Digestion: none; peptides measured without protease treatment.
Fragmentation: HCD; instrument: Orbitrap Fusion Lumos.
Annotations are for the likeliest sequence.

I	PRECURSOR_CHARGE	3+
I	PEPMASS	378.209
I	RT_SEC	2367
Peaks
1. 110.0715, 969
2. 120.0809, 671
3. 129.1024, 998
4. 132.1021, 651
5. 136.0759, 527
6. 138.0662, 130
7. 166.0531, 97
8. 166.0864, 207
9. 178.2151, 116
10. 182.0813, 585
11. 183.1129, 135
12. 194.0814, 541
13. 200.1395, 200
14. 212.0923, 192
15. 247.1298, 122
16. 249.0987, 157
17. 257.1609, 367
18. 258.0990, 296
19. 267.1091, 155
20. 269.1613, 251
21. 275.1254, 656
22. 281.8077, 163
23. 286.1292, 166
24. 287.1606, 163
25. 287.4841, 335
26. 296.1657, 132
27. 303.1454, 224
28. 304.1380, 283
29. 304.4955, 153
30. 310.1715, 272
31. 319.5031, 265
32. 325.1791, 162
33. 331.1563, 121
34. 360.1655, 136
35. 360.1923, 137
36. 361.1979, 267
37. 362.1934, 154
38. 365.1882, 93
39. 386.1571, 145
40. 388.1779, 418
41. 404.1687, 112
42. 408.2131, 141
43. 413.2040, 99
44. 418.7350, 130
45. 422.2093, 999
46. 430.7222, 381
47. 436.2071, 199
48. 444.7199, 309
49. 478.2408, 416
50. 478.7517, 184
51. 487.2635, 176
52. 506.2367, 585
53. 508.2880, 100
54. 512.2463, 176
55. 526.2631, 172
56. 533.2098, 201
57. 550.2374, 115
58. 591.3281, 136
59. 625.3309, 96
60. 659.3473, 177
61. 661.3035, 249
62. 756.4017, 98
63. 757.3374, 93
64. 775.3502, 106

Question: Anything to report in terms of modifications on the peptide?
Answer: No, there is none to report.

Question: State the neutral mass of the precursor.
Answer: 1131.605 Da, which is the difference m/z − 1.00728 multiplied by 3.

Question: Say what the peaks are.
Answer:
Imm-H 110.0715
b2 275.1254
y1 132.1021
b6^2 388.1779
b7^2 444.7199
b5 661.3035
b4 533.2098
b7-NH3^2 436.2071
b4^2 267.1091
b3-H2O 386.1571
b2^2 138.0662
a2 247.1298
b5^2 331.1563
b3 404.1687
b6 775.3502
b6-H2O 757.3374

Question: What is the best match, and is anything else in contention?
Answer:
- HHEEKNLIL (secure, 99%)

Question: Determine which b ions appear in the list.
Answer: b2, b3, b4, b5, b6 and b7.

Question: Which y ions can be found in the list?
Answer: y1.

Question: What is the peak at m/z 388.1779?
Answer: The peak at m/z 388.1779 comes from b6^2, that is, the first 6 residues (HHEEKN), charge 2+.